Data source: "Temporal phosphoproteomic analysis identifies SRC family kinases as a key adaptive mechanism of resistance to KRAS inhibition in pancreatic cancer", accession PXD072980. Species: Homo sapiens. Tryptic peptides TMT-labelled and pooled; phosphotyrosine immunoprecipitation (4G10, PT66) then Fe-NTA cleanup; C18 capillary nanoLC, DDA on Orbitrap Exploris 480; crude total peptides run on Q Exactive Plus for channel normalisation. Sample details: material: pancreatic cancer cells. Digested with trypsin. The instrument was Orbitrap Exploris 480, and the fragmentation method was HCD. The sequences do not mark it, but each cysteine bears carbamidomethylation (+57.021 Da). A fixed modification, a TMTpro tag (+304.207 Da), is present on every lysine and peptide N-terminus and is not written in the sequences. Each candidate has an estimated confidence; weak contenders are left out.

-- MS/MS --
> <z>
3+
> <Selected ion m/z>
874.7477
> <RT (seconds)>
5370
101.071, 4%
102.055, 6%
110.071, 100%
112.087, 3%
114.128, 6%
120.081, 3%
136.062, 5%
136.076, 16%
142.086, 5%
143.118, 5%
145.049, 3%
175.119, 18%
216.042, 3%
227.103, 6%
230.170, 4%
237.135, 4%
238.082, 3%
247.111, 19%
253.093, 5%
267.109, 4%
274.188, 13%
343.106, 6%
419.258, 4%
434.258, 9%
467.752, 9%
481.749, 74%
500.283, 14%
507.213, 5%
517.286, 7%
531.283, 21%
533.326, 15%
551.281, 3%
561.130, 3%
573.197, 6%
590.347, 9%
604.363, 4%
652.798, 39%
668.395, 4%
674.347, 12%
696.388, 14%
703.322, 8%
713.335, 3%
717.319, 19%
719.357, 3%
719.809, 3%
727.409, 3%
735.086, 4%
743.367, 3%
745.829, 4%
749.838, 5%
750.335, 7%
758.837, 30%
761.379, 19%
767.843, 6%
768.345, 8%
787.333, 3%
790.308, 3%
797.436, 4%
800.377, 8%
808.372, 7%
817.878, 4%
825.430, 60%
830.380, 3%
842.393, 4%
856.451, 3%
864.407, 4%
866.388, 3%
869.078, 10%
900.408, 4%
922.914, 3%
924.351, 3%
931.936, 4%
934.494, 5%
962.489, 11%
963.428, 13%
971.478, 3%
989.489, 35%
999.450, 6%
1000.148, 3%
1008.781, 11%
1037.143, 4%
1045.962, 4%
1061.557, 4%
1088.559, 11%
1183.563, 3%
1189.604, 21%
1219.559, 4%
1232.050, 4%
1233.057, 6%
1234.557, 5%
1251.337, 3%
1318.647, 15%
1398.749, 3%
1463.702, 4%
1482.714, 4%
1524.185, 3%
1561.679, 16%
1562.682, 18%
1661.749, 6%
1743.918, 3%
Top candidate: EVYEHVY(+79.97)ETVDISSSPEVR
How sure: firm
Modified residues: phosphorylation on Y7
Precursor error: -0.4 ppm
Protein: Protein lin-7 homolog C (LIN7C, Q9NUP9)
Organism: Homo sapiens
Precursor neutral mass: 2621.221 Da
Fragment ions: 110.071: Imm-H | 481.749: b5 2+ | 825.430: b4 | 652.798: b7 2+ | 989.489: y9 | 758.837: b9-H2O 2+ | 531.283: b6 2+ | 1189.604: y11 | 761.379: y7 | 717.319: b8 2+ | 1562.682: y13 M+1 | 175.119: y1 | 1561.679: y13 | 136.076: Imm-Y | 533.326: b2 | 1318.647: y12 | 696.388: b3 | 500.283: y4 | 274.188: y2 | 674.347: y6 | 962.489: b5 | 1088.559: y10 | 869.078: precursor-NH3 3+ | 434.258: b1 | 768.345: b9 2+ M+1 | 808.372: b10-H2O 2+ | 767.843: b9 2+ | 343.106: internal VY(+79.97) | 102.055: Imm-E | 573.197: internal VY(+79.97)ET | 227.103: internal PE | 934.494: a5 | 1061.557: b6 | 237.135: internal HV | 267.109: internal EH | 797.436: a4 | 668.395: a3 | 971.478: y9-H2O | 216.042: Imm-Y(ph) | 743.367: y7-H2O | 112.087: Imm-R-NH3 | 856.451: y8-H2O